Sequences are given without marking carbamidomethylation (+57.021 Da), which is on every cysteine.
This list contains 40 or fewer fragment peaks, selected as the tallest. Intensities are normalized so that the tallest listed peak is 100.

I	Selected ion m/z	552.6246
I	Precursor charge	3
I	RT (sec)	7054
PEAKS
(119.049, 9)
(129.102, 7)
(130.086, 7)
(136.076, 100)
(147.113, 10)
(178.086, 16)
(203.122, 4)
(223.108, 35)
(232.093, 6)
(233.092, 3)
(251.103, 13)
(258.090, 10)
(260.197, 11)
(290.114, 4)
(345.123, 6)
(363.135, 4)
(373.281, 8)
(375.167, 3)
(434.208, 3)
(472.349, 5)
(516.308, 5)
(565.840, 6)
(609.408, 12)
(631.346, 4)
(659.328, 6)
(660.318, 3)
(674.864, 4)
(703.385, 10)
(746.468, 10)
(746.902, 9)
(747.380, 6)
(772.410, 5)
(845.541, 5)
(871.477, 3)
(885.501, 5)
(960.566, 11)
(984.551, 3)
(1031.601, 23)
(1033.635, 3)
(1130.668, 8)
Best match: YSGSMVADVHHVLIK 0.99
Molecular formula: C74H118N20O21S; Calculated mass: 1654.8501 Da; Mass error: +1.1 ppm; Matched intensity: 78%; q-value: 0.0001
Peak labels: 147.113 is y(1), 260.197 is y(2), 373.281 is y(3), 472.349 is y(4), 609.408 is y(5), 746.468 is y(6), 845.541 is y(7), 960.566 is y(8), 1031.601 is y(9), 516.308 is y(9)^2, 1130.668 is y(10), 565.840 is y(10)^2, 703.385 is y(13)^2, 746.902 is y(14)^2, 251.103 is b(2), 129.102 is y(1)-18, 130.086 is y(1)-17, 233.092 is b(2)-18, 290.114 is b(3)-18, 223.108 is a(2), 232.093 is internal SGS, 363.135 is internal SGSM, 375.167 is internal GSMV, 136.076 is imm. Y

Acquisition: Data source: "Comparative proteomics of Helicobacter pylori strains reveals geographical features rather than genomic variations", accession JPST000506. Conditions of this sample: organism: Helicobacter pylori. Proteins were cut into peptides with trypsin.